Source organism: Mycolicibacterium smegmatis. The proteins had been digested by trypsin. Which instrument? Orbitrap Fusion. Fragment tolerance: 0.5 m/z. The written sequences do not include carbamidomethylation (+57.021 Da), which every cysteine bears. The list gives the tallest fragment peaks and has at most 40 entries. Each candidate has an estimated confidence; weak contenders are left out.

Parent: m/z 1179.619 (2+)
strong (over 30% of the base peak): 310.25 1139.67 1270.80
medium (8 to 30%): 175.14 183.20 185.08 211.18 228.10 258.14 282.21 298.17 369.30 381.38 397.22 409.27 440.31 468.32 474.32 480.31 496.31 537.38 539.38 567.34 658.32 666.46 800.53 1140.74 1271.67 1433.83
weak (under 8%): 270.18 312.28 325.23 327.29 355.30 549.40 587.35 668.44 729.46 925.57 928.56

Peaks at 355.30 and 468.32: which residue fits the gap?
The gap is 113.02, which matches leucine or isoleucine (L/I), residue mass 113.08.

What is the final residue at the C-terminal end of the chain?
The residue is arginine (R).

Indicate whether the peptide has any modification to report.
No modifications to list.

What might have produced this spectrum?
AVSPLVVQMYMPNGAAAAIGLER
Assignment confidence: 99%

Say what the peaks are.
[(175.14, "y1+"), (258.14, "b3+"), (327.29, "a4+"), (355.30, "b4+"), (440.31, "a5+"), (468.32, "b5+"), (474.32, "y4+"), (539.38, "a6+"), (549.40, "b6-H2O+"), (567.34, "b6+"), (587.35, "y5+"), (658.32, "y6+"), (666.46, "b7+"), (729.46, "y7+"), (800.53, "y8+"), (925.57, "b9+"), (928.56, "y10+"), (1139.67, "y12+"), (1140.74, "y12+ M+1"), (1270.80, "y13+"), (1271.67, "y13+ M+1"), (1433.83, "y14+")]

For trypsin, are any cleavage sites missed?
None were missed.

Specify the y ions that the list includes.
y1, y4, y5, y6, y7, y8, y10, y12, y13 and y14.

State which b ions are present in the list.
b3, b4, b5, b6, b7 and b9.